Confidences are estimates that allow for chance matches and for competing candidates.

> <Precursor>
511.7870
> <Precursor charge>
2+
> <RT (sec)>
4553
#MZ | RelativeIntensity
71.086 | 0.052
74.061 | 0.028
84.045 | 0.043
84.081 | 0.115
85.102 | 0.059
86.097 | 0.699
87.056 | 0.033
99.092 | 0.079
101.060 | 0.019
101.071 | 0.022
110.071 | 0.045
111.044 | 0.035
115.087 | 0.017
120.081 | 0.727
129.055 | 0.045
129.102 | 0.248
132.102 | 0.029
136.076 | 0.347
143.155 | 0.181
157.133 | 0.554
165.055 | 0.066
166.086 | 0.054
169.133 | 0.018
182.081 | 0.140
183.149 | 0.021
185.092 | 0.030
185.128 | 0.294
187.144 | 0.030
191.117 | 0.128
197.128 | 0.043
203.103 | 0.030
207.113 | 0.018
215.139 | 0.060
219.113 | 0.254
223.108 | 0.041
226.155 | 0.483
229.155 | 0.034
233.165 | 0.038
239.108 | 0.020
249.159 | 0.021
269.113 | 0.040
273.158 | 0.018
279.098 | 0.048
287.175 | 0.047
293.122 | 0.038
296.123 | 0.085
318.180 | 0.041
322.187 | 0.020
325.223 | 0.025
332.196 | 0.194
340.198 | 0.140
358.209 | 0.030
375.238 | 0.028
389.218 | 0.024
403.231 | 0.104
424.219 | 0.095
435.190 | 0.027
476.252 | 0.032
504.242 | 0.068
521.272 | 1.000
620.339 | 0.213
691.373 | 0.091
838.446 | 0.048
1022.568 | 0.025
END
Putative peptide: ALFAVPKNY
Chance of being right: 0.99
Intensity explained: 79%; Source protein: Cleavage and polyadenylation specificity factor subunit 5 (NUDT21, O43809); Position in protein: 183-191; Protein's organism: Homo sapiens
Explained peaks: imm. K-NH3 (84.081) | imm. L/I (86.097) | imm. N (87.056) | imm. F (120.081) | imm. Y (136.076) | a2 (157.133) | int VP-CO (169.133) | y1 (182.081) | b2 (185.128) | int FA-CO (191.117) | int VP (197.128) | int FA (219.113) | int PK (226.155) | y2-NH3 (279.098) | y2 (296.123) | int FAV (318.180) | int VPK (325.223) | b3 (332.196) | int PKN (340.198) | a4 (375.238) | b4 (403.231) | y3 (424.219) | y4-NH3 (504.242) | y4 (521.272) | y5 (620.339) | y6 (691.373) | y7 (838.446) | p (1022.568)

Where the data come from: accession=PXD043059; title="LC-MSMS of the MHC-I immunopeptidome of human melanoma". The sample was taken from Homo sapiens. Protease: none. MS/MS acquired on orbitrap.